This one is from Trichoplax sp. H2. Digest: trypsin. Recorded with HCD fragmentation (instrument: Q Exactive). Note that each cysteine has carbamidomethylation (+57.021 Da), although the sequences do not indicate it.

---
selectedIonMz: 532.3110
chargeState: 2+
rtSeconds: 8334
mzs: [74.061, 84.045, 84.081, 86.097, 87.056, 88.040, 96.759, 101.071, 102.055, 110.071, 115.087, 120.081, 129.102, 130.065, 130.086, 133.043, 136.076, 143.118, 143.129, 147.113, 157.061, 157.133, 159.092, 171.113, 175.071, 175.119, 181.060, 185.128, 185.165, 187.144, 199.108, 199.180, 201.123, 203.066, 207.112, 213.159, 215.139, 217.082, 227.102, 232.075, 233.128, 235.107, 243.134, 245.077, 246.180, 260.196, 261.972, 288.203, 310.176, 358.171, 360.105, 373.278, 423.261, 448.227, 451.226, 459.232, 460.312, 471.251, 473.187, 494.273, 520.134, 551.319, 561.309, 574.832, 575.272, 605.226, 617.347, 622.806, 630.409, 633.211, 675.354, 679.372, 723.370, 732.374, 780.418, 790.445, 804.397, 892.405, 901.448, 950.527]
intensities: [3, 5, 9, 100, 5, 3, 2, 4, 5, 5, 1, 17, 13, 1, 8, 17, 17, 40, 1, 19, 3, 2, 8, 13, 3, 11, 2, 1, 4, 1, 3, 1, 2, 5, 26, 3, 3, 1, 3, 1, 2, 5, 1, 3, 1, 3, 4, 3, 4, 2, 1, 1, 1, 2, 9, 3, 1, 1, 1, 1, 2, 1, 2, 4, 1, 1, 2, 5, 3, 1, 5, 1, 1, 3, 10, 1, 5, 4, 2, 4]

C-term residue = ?
K (lysine).

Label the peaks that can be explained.
immonium L/I at 86.097 | a2 at 143.118 | y1 at 147.113 | immonium Y at 136.076 | y1-H2O at 129.102 | b2 at 171.113 | y6 at 780.418 | immonium K-NH3 at 84.081 | y1-NH3 at 130.086 | immonium Q-NH3 at 84.045 | y8 at 950.527 | immonium Q at 101.071 | y2 at 310.176 | immonium T at 74.061 | int IT at 215.139 | int TQQ at 358.171 | int IT-CO at 187.144 | y5 at 679.372 | y4 at 551.319 | y3 at 423.261

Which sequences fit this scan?
LGITQQLYK - 99%
Likely also present: GLCDDELIK (2+, m/z 531.76): y2 at 260.196 | y3 at 373.278 | y5 at 617.347 | y6 at 732.374 | y7 at 892.405